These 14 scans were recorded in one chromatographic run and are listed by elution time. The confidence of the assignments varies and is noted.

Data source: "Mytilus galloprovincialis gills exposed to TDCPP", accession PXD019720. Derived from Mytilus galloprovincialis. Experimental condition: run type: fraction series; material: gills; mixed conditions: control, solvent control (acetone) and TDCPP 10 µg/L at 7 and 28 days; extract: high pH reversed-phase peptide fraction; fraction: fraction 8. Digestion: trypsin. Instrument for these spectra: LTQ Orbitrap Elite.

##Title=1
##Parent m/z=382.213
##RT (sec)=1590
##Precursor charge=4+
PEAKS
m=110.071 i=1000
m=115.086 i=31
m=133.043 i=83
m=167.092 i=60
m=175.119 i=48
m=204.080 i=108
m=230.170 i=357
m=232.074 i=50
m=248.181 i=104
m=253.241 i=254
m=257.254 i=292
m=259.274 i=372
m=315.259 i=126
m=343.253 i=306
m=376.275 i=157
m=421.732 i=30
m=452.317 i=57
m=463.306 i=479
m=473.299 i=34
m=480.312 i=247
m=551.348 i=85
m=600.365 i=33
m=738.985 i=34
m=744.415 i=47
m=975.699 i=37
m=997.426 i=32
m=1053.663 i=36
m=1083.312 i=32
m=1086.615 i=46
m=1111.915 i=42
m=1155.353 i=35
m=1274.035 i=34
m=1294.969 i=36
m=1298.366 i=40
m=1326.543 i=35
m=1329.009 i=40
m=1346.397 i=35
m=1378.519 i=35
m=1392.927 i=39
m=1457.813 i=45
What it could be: {"(tmt)-LHAC(cam)ASGHSK(tmt)": "95%"}
Calculated mass: 1524.8237 Da
Matched intensity: 63%
Peak identities:
* 110.071 = imm. H
* 463.306 = y(2)
* 230.170 = whole tag
* 343.253 = b(1)
* 480.312 = b(2)
* 376.275 = y(1)
* 315.259 = a(1)
* 204.080 = AC(cam)-CO internal
* 551.348 = b(3)
* 133.043 = imm. C(cam)
* 452.317 = a(2)
* 232.074 = AC(cam) internal
* 744.415 = y(5)
* 600.365 = y(3)

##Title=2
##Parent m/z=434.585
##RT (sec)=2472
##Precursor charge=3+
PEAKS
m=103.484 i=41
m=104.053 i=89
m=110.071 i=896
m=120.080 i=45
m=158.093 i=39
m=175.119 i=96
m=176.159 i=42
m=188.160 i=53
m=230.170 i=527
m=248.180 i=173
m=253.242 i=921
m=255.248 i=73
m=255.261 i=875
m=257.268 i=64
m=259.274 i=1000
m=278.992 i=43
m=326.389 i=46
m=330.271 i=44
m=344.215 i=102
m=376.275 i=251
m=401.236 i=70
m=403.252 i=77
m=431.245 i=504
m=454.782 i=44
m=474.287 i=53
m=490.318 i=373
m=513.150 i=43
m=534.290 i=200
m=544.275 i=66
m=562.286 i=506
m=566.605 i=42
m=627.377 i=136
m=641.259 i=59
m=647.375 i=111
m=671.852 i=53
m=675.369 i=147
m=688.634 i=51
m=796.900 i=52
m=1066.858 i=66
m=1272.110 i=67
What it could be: {"(tmt)-NSMIHNK(tmt)": "95%"}
Calculated mass: 1300.7327 Da
Matched intensity: 49%
Protein's organism: Mytilus galloprovincialis
Peak identities:
* 110.071 = imm. H
* 230.170 = whole tag
* 562.286 = b(3)
* 431.245 = b(2)
* 490.318 = y(2)
* 376.275 = y(1)
* 534.290 = a(3)
* 675.369 = b(4)
* 627.377 = y(3)
* 647.375 = a(4)
* 344.215 = b(1)
* 104.053 = imm. M
* 403.252 = a(2)
* 544.275 = b(3)-H2O

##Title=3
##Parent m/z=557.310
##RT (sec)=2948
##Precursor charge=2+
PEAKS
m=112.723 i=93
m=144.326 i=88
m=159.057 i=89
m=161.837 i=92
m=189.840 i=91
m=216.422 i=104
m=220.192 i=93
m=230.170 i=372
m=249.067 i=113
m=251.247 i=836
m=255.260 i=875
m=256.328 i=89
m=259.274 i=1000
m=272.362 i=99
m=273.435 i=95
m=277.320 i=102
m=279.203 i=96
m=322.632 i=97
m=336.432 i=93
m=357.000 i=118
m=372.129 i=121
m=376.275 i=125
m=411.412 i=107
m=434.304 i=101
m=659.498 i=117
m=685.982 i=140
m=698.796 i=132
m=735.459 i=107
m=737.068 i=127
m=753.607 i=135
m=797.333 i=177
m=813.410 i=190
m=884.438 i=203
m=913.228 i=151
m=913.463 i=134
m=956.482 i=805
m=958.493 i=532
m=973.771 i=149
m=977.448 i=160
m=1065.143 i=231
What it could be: unknown

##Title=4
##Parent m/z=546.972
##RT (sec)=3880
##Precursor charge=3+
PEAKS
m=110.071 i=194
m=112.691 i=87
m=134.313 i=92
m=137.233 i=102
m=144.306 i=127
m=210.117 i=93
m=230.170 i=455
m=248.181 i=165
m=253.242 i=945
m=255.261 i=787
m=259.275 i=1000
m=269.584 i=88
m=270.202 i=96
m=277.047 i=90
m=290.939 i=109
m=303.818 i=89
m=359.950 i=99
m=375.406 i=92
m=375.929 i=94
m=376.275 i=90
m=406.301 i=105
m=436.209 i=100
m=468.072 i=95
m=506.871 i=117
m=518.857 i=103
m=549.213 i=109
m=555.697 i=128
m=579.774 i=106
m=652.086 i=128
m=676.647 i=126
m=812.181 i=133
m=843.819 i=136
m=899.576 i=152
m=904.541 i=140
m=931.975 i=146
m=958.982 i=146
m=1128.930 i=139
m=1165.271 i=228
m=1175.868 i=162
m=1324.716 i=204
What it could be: none found

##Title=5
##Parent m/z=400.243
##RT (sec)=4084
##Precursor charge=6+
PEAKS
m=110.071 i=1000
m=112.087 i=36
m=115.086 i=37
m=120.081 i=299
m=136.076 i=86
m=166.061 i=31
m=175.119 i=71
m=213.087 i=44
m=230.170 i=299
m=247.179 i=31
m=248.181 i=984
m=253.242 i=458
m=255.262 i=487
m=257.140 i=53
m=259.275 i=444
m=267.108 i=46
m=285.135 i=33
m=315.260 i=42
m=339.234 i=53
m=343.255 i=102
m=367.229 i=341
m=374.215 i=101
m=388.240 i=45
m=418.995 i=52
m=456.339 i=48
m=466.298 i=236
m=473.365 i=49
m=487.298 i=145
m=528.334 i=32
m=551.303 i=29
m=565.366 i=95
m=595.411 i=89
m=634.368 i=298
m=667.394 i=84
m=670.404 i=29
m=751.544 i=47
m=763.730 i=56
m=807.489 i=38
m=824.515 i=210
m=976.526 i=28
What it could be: {"(tmt)-HPVK(tmt)C(cam)VHIRNPIIAQR": "65%"}
Peak identities:
* 110.071 = imm. H
* 367.229 = b(1)
* 230.170 = whole tag
* 487.298 = y(4)
* 374.215 = y(3)
* 175.119 = y(1)
* 339.234 = a(1)
* 112.087 = imm. R-NH3

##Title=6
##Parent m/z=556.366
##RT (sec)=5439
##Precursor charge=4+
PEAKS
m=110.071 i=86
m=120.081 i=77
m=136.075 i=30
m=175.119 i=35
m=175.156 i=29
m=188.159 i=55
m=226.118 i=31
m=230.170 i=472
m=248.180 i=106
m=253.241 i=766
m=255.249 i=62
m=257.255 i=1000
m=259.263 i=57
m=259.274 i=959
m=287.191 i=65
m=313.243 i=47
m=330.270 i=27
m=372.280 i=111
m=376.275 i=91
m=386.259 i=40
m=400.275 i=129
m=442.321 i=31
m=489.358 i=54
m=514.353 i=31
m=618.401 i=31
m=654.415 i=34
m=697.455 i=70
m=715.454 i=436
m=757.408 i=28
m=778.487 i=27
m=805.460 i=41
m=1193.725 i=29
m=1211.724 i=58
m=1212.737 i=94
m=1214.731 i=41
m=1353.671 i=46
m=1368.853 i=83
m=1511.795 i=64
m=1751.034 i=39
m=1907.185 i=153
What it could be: {"(tmt)-GLPK(tmt)PQAK(tmt)PEIK(tmt)": "99%"}
Calculated mass: 2221.4333 Da
Matched intensity: 26%
Protein's organism: Mytilus galloprovincialis
Peak identities:
* 230.170 = whole tag
* 715.454 = y(4)
* 400.275 = b(2)
* 372.280 = a(2)
* 376.275 = y(1)
* 1368.853 = y(8)
* 287.191 = b(1)
* 489.358 = y(2)
* 618.401 = y(3)

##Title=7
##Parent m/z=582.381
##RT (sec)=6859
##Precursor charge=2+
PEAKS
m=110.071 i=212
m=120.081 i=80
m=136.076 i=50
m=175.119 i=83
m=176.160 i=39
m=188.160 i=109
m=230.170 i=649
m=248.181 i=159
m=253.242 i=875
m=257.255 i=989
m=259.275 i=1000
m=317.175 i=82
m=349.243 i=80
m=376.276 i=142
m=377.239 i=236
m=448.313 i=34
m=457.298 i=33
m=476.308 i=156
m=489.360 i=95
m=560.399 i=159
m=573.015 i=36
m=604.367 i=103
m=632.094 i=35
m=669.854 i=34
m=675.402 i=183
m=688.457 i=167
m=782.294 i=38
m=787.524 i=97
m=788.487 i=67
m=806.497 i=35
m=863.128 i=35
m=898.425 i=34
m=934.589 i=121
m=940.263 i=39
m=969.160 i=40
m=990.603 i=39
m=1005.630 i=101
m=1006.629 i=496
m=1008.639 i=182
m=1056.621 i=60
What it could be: no reliable match

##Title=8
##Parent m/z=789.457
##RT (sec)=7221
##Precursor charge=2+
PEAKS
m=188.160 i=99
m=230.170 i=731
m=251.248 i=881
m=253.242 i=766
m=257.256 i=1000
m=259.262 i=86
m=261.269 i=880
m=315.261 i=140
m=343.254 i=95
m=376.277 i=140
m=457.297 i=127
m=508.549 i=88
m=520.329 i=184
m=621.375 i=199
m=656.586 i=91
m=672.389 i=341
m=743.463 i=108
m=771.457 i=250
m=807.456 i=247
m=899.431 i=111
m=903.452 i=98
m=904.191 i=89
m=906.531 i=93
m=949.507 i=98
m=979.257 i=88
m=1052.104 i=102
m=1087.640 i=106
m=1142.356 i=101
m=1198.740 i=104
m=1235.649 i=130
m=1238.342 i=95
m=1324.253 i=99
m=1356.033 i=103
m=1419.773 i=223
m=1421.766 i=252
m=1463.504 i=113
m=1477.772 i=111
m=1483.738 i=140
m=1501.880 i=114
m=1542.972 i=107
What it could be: {"(tmt)-INTNIWSGSK(tmt)": "75%"}
Peak identities:
* 230.170 = whole tag
* 672.389 = b(4)
* 520.329 = y(3)
* 315.261 = a(1)
* 376.277 = y(1)
* 1235.649 = y(9)
* 457.297 = b(2)
* 343.254 = b(1)
* 906.531 = y(6)

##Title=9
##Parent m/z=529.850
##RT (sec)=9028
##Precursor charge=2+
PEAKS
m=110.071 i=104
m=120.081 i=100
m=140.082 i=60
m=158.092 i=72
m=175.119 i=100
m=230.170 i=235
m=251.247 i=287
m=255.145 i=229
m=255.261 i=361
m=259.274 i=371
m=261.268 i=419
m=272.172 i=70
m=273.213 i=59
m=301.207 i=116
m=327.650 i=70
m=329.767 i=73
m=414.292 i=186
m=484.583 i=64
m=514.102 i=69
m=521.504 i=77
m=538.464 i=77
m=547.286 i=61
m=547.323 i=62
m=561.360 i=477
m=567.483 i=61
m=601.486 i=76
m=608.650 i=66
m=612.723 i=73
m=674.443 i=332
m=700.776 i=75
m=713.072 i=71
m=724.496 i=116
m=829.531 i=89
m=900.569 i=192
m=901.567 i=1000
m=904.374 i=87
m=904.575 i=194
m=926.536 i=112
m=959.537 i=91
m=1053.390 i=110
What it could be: {"(tmt)-ALFLIPR": "85%"}
Calculated mass: 1057.6851 Da
Matched intensity: 30%
Protein's organism: Mytilus galloprovincialis
Peak identities:
* 561.360 = b(3)
* 674.443 = b(4)
* 230.170 = whole tag
* 255.145 = y(2)-NH3
* 414.292 = b(2)
* 301.207 = b(1)
* 120.081 = imm. F
* 175.119 = y(1)
* 158.092 = y(1)-NH3
* 272.172 = y(2)
* 273.213 = a(1)

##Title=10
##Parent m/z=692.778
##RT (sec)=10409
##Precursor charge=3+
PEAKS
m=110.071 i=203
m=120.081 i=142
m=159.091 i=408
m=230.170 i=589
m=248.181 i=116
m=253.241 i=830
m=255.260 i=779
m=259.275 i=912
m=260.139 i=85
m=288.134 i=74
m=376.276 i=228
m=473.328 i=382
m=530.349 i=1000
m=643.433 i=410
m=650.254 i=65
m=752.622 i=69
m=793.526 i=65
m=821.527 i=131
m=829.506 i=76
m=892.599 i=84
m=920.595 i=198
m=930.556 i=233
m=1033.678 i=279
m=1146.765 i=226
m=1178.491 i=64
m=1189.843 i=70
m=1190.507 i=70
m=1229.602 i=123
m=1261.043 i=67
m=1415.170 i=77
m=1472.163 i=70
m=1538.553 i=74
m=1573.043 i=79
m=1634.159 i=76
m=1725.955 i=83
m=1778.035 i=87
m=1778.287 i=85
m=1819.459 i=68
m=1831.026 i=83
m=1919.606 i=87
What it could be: unassigned

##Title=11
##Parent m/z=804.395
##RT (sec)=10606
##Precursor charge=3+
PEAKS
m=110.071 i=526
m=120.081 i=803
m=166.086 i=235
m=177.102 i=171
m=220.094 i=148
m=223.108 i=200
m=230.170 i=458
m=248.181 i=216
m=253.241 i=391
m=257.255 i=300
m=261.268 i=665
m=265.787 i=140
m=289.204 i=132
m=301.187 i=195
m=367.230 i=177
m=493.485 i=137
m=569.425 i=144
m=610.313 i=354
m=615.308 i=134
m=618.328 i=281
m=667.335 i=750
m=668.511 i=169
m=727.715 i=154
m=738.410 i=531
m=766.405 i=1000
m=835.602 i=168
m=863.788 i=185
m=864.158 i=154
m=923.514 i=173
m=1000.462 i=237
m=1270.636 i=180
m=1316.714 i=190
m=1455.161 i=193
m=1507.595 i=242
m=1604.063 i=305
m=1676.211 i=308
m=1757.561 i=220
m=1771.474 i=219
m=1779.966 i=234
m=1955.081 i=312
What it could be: unassigned

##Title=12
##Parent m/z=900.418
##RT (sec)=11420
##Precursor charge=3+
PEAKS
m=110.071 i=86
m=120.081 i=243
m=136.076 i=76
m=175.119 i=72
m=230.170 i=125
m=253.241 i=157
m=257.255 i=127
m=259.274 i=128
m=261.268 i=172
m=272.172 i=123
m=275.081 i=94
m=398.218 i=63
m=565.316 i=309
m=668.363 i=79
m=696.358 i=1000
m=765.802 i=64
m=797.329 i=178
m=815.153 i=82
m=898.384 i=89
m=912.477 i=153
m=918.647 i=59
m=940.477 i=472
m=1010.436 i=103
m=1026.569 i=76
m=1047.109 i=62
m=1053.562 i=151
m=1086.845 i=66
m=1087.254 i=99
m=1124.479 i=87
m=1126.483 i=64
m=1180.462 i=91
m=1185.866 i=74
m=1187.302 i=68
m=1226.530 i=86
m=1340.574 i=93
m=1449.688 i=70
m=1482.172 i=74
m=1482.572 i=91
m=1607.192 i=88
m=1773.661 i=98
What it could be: {"(tmt)-FSTMPFLFC(cam)NTNNVC(cam)NYANR": "90%"}
Calculated mass: 2698.2293 Da
Matched intensity: 59%
Protein's organism: Mytilus galloprovincialis
Peak identities:
* 696.358 = b(4)
* 940.477 = b(6)
* 565.316 = b(3)
* 120.081 = imm. F
* 797.329 = y(6)
* 912.477 = a(6)
* 1053.562 = b(7)
* 230.170 = whole tag
* 1010.436 = y(8)
* 275.081 = C(cam)N internal
* 1482.572 = y(12)-NH3
* 1124.479 = y(9)
* 668.363 = a(4)
* 136.076 = imm. Y
* 175.119 = y(1)

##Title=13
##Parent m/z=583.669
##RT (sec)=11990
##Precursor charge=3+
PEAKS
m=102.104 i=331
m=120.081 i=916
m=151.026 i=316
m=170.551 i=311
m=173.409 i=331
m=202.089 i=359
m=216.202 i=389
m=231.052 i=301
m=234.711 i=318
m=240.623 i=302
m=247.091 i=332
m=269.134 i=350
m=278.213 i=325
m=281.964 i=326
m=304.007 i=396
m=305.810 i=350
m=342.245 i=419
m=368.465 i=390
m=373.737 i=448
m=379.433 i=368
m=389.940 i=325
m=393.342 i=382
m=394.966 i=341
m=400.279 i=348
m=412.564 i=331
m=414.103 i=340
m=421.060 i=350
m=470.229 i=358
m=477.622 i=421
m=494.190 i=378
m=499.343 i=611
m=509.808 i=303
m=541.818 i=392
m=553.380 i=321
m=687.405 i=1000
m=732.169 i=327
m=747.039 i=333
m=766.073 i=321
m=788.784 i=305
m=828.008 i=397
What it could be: no confident match

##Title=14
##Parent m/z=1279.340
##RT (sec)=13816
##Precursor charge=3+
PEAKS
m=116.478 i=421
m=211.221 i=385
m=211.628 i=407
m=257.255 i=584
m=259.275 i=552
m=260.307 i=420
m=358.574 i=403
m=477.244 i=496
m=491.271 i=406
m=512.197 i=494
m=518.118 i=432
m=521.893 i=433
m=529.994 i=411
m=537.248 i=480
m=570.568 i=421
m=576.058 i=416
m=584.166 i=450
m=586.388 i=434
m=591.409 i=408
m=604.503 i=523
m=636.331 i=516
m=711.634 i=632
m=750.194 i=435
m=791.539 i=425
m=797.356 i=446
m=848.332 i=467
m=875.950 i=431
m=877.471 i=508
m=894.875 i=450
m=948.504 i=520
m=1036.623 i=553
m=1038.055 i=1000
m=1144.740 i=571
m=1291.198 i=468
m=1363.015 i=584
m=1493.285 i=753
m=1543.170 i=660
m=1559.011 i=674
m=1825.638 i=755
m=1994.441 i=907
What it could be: unknown